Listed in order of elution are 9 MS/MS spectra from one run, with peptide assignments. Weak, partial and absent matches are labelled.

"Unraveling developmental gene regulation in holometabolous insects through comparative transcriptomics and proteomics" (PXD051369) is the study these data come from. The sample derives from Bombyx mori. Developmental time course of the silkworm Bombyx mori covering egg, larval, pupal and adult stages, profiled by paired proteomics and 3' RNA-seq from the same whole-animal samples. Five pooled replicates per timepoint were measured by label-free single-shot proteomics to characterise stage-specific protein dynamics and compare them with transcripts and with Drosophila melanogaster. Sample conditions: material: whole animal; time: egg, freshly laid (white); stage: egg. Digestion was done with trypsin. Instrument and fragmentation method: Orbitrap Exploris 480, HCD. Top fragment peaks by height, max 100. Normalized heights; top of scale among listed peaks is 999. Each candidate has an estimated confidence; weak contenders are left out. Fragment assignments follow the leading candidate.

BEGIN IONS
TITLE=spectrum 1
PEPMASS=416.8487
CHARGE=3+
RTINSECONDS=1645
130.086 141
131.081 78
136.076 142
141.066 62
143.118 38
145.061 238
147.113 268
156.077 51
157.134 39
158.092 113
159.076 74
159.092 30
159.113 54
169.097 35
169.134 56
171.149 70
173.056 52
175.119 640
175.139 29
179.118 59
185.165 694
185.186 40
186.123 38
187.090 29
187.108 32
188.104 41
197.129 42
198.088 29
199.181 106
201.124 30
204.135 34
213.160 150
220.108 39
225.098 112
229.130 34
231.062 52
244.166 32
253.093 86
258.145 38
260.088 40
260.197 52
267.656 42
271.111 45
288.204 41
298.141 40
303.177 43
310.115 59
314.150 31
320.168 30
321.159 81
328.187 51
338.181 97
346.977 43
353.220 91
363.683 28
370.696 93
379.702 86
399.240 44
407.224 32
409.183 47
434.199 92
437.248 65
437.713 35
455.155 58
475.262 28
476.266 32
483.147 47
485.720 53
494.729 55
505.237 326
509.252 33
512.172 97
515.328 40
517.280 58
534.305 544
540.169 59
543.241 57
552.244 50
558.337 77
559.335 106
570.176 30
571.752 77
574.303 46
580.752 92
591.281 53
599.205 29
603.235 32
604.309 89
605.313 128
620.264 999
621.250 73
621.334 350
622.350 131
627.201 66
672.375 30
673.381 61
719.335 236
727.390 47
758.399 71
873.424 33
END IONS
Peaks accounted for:
175.119	y1 +R
338.181	y2 +Y
437.248	y3 +V
534.305	y4 +P
267.656	y4++
621.334	y5 +S
758.399	y6 +H
379.702	y6++
873.424	y7 +D
494.729	y8++ +D
552.244	y9++ +D
580.752	y10++ +G
145.061	b2 +SG
260.088	b3 +D
627.201	b6 +DDH
158.092	y1-NH3
321.159	y2-NH3
517.280	y4-NH3
604.309	y5-NH3
370.696	y6-H2O++
485.720	y8-H2O++
543.241	y9-H2O++
571.752	y10-H2O++
599.205	a6
455.155	int DDHS
483.147	int DDDH
136.076	immonium Y
605.313	y5-NH3 M+1
Best candidate: SGDDDHSPVYR isolated at M+1 99%
PTMs: none
Calculated monoisotopic mass: 1246.5214 Da
Bond coverage: 10 of 10
Measured neutral mass: 1247.524 Da (M+1 peak)

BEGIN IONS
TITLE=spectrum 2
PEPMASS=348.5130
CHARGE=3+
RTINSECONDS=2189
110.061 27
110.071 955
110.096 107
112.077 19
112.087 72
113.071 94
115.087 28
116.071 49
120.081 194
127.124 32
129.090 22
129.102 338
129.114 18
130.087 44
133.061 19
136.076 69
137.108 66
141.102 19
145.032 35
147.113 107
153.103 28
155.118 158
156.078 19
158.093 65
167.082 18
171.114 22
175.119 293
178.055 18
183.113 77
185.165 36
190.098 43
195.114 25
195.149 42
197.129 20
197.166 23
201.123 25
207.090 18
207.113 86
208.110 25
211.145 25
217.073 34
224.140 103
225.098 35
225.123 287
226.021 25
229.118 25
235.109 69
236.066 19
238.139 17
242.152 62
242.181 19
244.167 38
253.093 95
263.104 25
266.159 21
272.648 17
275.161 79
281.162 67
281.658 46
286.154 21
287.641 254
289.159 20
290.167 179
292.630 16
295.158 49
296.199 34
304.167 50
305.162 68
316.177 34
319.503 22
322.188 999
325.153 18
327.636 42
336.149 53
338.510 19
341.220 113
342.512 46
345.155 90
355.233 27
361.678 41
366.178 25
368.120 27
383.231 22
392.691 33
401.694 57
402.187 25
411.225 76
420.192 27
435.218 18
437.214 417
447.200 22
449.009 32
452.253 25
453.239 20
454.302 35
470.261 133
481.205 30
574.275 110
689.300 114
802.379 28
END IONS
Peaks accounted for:
175.119	y1 +R
322.188	y2 +F
437.214	y3 +D
574.275	y4 +H
287.641	y4++
689.300	y5 +D
345.155	y5++
802.379	y6 +L
401.694	y6++
242.152	b2 +(+26.02)-SK
355.233	b3 +L
470.261	b4 +D
304.167	b5++ +H
361.678	b6++ +D
435.218	b7++ +F
158.093	y1-NH3
305.162	y2-NH3
420.192	y3-NH3
336.149	y5-H2O++
392.691	y6-H2O++
224.140	b2-H2O
225.123	b2-NH3
452.253	b4-H2O
453.239	b4-NH3
295.158	b5-H2O++
342.512	prec-H2O+++
201.123	int LD-CO
225.098	int DH-CO
229.118	int LD
235.109	int DF-CO
253.093	int DH
263.104	int DF
366.178	int LDH
368.120	int DHD
481.205	int LDHD
110.071	immonium H
112.087	immonium R-NH3
120.081	immonium F
129.114	immonium R
Best candidate: (+26.02)-SKLDHDFR 90%
PTMs: an acetaldehyde adduct on the N-terminus
Calculated monoisotopic mass: 1042.5196 Da
Precursor mass error: -2.3 ppm
Bond coverage: 6 of 7
Measured neutral mass: 1042.517 Da

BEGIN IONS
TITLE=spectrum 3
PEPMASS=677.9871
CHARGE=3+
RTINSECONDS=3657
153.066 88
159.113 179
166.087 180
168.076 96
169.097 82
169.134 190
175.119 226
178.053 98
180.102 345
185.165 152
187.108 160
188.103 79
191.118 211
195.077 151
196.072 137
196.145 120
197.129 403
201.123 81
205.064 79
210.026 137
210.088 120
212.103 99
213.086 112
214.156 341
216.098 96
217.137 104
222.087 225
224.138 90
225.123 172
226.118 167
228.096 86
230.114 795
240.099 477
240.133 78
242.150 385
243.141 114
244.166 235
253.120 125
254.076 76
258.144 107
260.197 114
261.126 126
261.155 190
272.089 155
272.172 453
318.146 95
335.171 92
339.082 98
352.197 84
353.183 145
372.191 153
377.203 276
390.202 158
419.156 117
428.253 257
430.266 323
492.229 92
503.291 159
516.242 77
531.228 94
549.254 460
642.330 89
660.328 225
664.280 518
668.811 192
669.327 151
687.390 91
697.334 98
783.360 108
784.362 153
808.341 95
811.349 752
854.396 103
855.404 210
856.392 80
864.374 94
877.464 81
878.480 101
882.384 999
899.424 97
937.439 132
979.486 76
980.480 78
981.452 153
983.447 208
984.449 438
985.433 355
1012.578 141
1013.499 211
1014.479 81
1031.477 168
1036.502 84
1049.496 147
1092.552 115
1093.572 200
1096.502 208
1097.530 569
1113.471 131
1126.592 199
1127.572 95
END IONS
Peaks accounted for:
377.203	y3 +TEK
492.229	y4 +D
549.254	y5 +G
664.280	y6 +D
811.349	y7 +F
882.384	y8 +A
981.452	y9 +V
242.150	b2 +LQ
1049.496	b9
258.144	y2-H2O
180.102	y3-H2O++
864.374	y8-H2O
224.138	b2-H2O
225.123	b2-NH3
372.191	b6-NH3++
1031.477	b9-H2O
516.242	b9-H2O++
214.156	a2
Best candidate: LQNKFEDSSVAFDGDTEK isolated at M+2 90%
PTMs: none
Calculated monoisotopic mass: 2028.9276 Da
Bond coverage: 8 of 17
Organism: Bombyx mori
Measured neutral mass: 2030.939 Da (M+2 peak)

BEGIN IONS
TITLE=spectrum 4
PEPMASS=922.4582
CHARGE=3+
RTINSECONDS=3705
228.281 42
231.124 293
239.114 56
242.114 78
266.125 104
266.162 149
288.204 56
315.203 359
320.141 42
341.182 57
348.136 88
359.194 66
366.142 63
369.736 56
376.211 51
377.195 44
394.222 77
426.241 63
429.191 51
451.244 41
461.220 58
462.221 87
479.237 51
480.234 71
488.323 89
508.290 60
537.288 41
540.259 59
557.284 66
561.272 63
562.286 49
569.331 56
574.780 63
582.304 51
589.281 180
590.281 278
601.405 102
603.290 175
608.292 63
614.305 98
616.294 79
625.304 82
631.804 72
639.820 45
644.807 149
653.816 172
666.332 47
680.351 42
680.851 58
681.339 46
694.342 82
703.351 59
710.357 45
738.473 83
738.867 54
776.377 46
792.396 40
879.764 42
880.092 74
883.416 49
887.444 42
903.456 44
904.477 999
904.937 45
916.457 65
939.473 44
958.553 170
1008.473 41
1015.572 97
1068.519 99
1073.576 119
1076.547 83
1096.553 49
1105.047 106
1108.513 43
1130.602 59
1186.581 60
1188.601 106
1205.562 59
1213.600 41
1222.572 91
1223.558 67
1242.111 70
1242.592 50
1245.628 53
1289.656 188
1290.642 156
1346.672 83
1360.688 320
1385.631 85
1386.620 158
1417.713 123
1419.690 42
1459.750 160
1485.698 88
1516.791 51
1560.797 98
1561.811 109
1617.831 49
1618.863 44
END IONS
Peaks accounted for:
288.204	y2 +LR
488.323	y4 +TV
601.405	y5 +L
738.473	y6 +H
369.736	y6++
958.553	y8 +GY
1073.576	y9 +D
537.288	y9++
1188.601	y10 +D
1289.656	y11 +T
1360.688	y12 +A
680.851	y12++
1459.750	y13 +V
1560.797	y14 +T
1105.047	y19++
1186.581	y20++ +Y
879.764	y22+++ +HQ
266.162	b2 +KH
394.222	b3 +Q
557.284	b4 +Y
939.473	b7 +PVE(+57.02)
1068.519	b8 +E
1205.562	b9 +H
603.290	b9++
653.816	b10++ +T
703.351	b11++ +V
738.867	b12++ +A
904.937	y16-H2O++
1096.553	y19-NH3++
1242.111	y21-NH3++
376.211	b3-H2O
377.195	b3-NH3
540.259	b4-NH3
644.807	b10-H2O++
694.342	b11-H2O++
916.457	prec-H2O+++
429.191	int HQY
880.092	y22+++ M+1
1561.811	y14 M+1
Best candidate: KHQYPVE(+57.02)EHTVATDDGYHLTVLR 45%; alternatively KHQYPVEEH(+57.02)TVATDDGYHLTVLR 10%; alternatively KHQYPVEE(+57.02)HTVATDDGYHLTVLR 5%
Measured neutral mass: 2764.353 Da

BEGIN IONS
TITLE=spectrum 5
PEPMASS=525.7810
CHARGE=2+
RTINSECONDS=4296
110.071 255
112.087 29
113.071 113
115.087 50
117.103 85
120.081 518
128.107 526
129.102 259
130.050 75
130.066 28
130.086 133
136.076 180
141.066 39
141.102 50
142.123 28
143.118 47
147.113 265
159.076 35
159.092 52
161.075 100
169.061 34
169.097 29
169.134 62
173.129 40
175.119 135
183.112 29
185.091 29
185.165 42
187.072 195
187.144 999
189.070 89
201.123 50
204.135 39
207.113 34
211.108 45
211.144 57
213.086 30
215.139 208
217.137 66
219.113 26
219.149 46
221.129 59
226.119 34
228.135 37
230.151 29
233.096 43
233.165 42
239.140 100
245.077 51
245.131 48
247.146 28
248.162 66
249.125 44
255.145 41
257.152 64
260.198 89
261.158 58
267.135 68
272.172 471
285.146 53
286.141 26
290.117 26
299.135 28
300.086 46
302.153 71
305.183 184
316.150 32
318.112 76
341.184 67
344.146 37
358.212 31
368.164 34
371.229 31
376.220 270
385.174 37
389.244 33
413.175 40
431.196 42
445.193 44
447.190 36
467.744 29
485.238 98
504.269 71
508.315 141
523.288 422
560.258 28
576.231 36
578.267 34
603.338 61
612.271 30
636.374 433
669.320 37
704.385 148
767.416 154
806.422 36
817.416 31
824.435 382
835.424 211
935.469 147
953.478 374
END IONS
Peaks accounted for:
147.113	y1 +K
260.198	y2 +L
389.244	y3 +E
504.269	y4 +D
603.338	y5 +V
704.385	y6 +T
835.424	y7 +M
215.139	b2 +TL
129.102	y1-H2O
130.086	y1-NH3
371.229	y3-H2O
817.416	y7-H2O
187.144	a2
316.150	int TVD
344.146	int VDE
445.193	int TVDE
447.190	int MTVD
Best candidate: TLMTVDELK isolated at M+1 98%
PTMs: none
Calculated monoisotopic mass: 1048.5474 Da
Bond coverage: 7 of 8
Measured neutral mass: 1049.547 Da (M+1 peak)

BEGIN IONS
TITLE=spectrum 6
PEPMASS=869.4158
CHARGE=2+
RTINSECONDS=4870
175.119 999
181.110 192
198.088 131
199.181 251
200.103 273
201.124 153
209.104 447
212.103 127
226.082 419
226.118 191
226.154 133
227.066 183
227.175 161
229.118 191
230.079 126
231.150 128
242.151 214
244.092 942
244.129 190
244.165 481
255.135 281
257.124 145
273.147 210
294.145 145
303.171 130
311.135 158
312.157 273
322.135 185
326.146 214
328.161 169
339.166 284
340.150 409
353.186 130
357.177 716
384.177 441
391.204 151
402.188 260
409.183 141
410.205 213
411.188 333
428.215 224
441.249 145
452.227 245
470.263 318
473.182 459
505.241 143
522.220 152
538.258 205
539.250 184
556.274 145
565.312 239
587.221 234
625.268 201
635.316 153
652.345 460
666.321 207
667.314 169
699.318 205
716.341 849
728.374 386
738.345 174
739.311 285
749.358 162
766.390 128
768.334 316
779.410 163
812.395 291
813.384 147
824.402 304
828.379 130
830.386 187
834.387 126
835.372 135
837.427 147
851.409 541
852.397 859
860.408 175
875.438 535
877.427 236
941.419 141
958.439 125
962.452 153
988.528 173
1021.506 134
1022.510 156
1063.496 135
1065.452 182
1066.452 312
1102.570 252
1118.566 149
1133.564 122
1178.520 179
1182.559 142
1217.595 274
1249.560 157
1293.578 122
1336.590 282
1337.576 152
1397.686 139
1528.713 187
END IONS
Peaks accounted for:
175.119	y1 +R
1133.564	y10
1397.686	y12 +TY
1528.713	y13 +M
209.104	b2 +HA
340.150	b3 +M
322.135	b3-H2O
181.110	a2
860.408	prec-NH3++
Best candidate: HAMTYGDC(+57.02)VDSLVLR isolated at M+1 30%
Measured neutral mass: 1736.817 Da (M+1 peak)

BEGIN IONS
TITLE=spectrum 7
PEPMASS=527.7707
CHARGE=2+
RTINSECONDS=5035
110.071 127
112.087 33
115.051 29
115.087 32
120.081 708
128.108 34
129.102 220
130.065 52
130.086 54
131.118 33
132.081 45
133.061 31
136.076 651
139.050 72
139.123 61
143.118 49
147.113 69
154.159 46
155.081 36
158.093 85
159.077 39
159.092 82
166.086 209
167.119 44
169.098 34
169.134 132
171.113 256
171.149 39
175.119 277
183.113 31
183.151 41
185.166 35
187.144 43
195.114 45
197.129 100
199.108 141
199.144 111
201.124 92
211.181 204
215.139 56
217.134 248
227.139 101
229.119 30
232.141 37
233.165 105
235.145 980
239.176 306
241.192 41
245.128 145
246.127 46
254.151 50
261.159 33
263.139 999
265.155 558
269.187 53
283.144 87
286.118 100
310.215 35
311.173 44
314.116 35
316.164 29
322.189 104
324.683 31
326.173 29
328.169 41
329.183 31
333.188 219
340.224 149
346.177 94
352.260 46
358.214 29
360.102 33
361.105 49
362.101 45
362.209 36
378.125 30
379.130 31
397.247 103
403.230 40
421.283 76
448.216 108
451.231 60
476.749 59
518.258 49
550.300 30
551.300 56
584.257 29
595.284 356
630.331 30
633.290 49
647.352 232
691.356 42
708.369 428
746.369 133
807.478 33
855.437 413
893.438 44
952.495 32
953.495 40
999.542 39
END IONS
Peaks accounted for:
175.119	y1 +R
333.188	y3 +SA
448.216	y4 +D
595.284	y5 +F
708.369	y6 +L
855.437	y7 +F
952.495	y8 +P
476.749	y8++
199.108	b2 +TP
346.177	b3 +F
158.093	y1-NH3
316.164	y3-NH3
328.169	b3-H2O
171.113	a2
358.214	int PFL
112.087	immonium R-NH3
120.081	immonium F
953.495	y8 M+1
Best candidate: TPFLFDSAR isolated at M+1 90%
PTMs: none
Calculated monoisotopic mass: 1052.5291 Da
Bond coverage: 7 of 8
Measured neutral mass: 1053.527 Da (M+1 peak)

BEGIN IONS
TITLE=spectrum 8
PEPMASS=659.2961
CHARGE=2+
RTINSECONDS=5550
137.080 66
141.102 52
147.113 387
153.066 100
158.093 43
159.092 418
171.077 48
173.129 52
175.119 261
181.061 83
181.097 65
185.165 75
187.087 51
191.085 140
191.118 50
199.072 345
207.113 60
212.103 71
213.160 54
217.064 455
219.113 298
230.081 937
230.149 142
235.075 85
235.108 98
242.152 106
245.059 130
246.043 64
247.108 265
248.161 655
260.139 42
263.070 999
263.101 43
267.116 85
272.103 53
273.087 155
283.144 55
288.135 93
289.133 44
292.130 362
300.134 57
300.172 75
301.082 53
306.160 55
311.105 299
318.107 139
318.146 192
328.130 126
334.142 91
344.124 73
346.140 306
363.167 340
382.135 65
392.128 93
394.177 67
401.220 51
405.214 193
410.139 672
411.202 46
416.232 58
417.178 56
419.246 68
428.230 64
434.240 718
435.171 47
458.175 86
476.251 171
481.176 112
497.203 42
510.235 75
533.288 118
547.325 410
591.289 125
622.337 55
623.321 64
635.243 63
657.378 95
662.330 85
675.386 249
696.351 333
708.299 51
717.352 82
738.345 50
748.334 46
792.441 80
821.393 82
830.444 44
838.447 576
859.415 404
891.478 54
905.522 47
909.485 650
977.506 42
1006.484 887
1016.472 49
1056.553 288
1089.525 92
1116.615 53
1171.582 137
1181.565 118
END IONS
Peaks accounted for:
175.119	y1 +R
306.160	y2 +M
419.246	y3 +L
533.288	y4 +N
696.351	y5 +Y
859.415	y6 +Y
1006.484	y7 +F
311.105	b2 +YM(+15.99)
458.175	b3 +F
158.093	y1-NH3
289.133	y2-NH3
1089.525	y8-CH4SO
247.108	b2-CH4SO
394.177	b3-CH4SO
Best candidate: YM(+15.99)FYYNLMR isolated at M+1 90%
PTMs: oxidation on M2
Calculated monoisotopic mass: 1315.5730 Da
Bond coverage: 7 of 8
Organism: Bombyx mori
Measured neutral mass: 1316.578 Da (M+1 peak)

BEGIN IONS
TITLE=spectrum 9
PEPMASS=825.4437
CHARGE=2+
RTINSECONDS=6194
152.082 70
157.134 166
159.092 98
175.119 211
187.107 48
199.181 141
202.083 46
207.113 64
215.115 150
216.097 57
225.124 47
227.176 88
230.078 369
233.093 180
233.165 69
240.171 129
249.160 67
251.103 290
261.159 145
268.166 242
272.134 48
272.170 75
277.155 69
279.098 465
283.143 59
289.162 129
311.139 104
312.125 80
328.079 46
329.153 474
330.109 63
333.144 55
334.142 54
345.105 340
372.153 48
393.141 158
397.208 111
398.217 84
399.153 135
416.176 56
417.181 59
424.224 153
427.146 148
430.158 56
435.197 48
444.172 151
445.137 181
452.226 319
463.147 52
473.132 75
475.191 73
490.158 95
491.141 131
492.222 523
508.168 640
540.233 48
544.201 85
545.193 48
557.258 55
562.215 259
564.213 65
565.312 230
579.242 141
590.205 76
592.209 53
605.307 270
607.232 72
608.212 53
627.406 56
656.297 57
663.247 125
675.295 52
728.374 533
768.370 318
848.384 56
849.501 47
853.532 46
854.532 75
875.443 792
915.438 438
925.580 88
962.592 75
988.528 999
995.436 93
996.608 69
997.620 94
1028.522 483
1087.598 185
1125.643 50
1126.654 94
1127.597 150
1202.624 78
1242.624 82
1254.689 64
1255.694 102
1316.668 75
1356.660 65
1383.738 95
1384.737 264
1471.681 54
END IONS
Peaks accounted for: -
Best candidate: not identified
Measured neutral mass: 1648.873 Da